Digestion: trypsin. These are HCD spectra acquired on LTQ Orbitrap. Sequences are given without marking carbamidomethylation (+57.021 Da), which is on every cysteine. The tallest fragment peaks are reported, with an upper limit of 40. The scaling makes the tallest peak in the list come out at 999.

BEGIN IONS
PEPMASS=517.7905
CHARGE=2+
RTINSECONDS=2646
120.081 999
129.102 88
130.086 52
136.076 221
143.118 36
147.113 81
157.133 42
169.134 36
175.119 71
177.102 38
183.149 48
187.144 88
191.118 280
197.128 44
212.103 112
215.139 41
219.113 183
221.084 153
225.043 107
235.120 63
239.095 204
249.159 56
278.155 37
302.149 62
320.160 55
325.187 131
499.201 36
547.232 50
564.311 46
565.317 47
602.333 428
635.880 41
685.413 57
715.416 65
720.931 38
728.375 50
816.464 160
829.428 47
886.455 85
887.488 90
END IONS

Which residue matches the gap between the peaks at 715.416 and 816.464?
The residue mass of threonine (T) is 101.048, which matches the gap of 101.048.

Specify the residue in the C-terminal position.
Lysine, i.e. K.

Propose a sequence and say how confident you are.
FATLPNIMK, firm, 99%

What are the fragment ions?
120.081 is Imm-F, 129.102 is y1-H2O, 130.086 is y1-NH3, 147.113 is y1, 187.144 is int. TL-CO, 191.118 is a2, 197.128 is int. TL-H2O, 212.103 is int. PN, 215.139 is int. TL, 219.113 is b2, 278.155 is y2, 302.149 is b3-H2O, 320.160 is b3, 325.187 is int. LPN, 602.333 is y5, 715.416 is y6, 816.464 is y7

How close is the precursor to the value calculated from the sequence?
From the calculated m/z, 517.7888, an error of +3.3 ppm follows.

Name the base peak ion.
m/z 120.081 is identified as Imm-F, representing the immonium ion of phenylalanine.